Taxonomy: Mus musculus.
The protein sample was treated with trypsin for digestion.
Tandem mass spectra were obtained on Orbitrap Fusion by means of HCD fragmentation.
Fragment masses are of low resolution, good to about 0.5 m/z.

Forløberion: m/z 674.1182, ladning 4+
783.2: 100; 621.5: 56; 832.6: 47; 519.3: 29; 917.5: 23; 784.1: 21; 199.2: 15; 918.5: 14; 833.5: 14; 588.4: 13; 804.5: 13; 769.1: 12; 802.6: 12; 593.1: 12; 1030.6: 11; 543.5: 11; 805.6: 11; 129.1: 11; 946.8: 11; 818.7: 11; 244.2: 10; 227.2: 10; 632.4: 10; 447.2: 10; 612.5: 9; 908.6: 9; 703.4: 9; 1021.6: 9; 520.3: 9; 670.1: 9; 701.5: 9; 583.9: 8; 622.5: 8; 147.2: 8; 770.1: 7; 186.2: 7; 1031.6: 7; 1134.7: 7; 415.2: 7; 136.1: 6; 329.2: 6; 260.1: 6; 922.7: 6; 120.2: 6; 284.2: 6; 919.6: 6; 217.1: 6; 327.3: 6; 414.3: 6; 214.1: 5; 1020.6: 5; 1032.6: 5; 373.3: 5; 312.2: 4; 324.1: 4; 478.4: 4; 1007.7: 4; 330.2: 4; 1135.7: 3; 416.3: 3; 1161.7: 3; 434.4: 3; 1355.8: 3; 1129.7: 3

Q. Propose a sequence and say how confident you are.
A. RATGRDEGLEVGPPEVLDTLSQLLK (99%)

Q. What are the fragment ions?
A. b15 2+ (783.2), b12 2+ (621.5), b16 2+ (832.6), y8 (917.5), y8 13C (918.5), y5 (588.4), y7 (802.6), b11 2+ or b17 3+ (593.1), y9 (1030.6), b10 2+ (543.5), a1 or y1-H2O (129.1), b18 2+ (946.8), b13 3+ (447.2), b12-H2O 2+ (612.5), y6 (701.5), y1 (147.2), y9 13C (1031.6), y2 (260.1), y3 (373.3), b3-NH3 (312.2), y12 (1355.8), y10 (1129.7)

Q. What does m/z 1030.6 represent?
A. m/z: 1030.6 | Ion: y9 | Description: the last 9 residues (LDTLSQLLK), charge 1+